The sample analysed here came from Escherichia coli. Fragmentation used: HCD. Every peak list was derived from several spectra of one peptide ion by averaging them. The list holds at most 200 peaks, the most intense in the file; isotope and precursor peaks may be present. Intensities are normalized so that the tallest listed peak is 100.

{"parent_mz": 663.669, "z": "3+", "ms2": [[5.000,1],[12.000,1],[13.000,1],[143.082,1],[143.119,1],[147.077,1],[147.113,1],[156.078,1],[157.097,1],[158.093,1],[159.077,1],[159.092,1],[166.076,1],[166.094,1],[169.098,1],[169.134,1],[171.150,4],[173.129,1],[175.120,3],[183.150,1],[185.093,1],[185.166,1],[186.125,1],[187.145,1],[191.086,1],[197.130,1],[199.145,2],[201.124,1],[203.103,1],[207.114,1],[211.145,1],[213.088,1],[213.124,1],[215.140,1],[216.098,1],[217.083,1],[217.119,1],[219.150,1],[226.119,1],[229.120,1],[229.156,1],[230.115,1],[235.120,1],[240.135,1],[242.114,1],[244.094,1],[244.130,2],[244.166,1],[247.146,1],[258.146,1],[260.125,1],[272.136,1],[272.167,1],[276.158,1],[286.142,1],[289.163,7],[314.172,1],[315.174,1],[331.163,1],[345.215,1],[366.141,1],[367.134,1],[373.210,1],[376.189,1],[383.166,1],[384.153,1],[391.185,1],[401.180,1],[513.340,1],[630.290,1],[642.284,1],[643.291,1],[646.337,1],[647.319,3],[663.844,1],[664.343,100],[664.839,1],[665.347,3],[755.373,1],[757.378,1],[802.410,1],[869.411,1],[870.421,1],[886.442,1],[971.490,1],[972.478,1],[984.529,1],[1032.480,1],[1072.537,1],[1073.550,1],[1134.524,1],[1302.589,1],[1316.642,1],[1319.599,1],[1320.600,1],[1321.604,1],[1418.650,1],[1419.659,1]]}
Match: VVTTGLVGETYNIGGHN[Deamidated]EK (confidence 99%)
Calculated mass: 1987.9851 Da | Intensity explained: 10% | Cleavages seen: 10 of 18 | Order taken from the database: T3-L6, G8-T10, G14-H16
Annotation: [(171.150, "a(2)"), (199.145, "b(2)"), (1319.599, "y(12)"), (642.284, "y(6)"), (1320.600, "y(12) iso1"), (147.113, "y(1)"), (391.185, "y(3)"), (258.146, "y(2)-H2O"), (276.158, "y(2)"), (869.411, "y(8)"), (643.291, "y(6) iso1"), (1419.659, "y(13) iso1"), (1418.650, "y(13)"), (1321.604, "y(12) iso2"), (1032.480, "y(9)"), (870.421, "y(8) iso1"), (757.378, "y(14)-H2O++"), (755.373, "y(7)"), (1302.589, "y(12)-NH3")]